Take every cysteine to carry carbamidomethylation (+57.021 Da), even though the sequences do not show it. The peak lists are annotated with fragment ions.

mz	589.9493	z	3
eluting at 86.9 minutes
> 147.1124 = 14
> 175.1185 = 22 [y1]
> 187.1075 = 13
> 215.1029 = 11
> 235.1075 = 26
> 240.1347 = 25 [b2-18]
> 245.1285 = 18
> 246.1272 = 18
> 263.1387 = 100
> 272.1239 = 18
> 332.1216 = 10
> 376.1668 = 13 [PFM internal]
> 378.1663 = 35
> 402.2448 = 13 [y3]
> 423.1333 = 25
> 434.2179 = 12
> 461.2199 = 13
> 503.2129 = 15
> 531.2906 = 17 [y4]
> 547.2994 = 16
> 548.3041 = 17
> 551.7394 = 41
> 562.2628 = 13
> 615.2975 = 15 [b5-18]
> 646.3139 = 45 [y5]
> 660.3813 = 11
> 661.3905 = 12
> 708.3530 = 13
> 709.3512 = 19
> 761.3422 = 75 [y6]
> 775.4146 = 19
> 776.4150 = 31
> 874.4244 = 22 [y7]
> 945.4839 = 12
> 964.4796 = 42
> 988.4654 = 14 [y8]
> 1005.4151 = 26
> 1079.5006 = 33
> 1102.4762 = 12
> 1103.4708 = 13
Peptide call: EKPFMFNLDDENIR
Conf.: 99%
Mass error: -2.1 ppm; Intensity explained: 28%; Source protein: Pleckstrin homology domain-containing family A member 2 (PLEKHA2, Q9HB19); Organism: Homo sapiens

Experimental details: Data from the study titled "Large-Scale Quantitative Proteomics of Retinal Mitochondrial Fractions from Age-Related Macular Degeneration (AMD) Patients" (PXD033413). The biological material was derived from Homo sapiens. Recorded for this sample: material: retinal pigment epithelium, organelle-enriched fraction; clinical group: no AMD (Minnesota Grading System stage 1). enzyme=trypsin. MS/MS acquired on Orbitrap Fusion Lumos.